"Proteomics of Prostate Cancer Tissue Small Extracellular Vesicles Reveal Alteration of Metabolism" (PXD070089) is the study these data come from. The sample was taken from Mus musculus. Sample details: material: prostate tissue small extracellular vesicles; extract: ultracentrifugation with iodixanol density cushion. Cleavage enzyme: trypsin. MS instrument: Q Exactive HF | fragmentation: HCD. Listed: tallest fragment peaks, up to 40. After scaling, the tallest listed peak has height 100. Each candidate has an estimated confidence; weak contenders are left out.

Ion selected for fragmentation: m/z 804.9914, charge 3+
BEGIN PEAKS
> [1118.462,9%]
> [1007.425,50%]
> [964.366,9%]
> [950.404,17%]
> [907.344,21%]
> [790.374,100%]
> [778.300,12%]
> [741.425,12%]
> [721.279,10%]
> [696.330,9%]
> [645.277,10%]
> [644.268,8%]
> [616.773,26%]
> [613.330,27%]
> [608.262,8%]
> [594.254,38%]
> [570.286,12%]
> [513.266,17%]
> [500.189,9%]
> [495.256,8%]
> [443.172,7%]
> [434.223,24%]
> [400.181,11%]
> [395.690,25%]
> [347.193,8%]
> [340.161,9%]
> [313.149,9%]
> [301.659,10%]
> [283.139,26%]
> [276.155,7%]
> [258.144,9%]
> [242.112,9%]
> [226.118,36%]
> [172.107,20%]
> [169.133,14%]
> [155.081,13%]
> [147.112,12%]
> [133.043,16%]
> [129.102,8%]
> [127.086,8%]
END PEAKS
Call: APGSSLGC(triox)GEGC(cam)GPQGC(cam)PVC(cam)SAEK (90%)
Precursor error: +3.0 ppm; Share of listed intensity explained: 85%; Backbone bonds with an ion: 19 of 23; Protein match: Mucin-2 (Fcgbpl1, E9PVG8); Protein positions: 2193-2216; Measured neutral mass: 2411.952 Da
Assigned peaks: 127.086 PG-CO internal; 129.102 y1-H2O; 133.043 imm. C(cam); 147.112 y1; 155.081 PG internal; 226.118 b3; 242.112 PGS internal; 258.144 y2-H2O; 276.155 y2; 283.139 GPQ internal; 313.149 b4; 340.161 GPQG internal; 347.193 y3; 395.690 y7 2+; 400.181 b5; 434.223 y4; 443.172 C(cam)GPQ internal; 495.256 b6-H2O; 513.266 b6; 570.286 b7; 594.254 y5; 608.262 y11-NH3 2+; 616.773 y11 2+; 644.268 PVC(cam)SAE internal; 645.277 y12 2+; 721.279 b8; 778.300 b9; 790.374 y7; 907.344 b10; 950.404 y8; 964.366 b11; 1007.425 y9; 1118.462 y10-NH3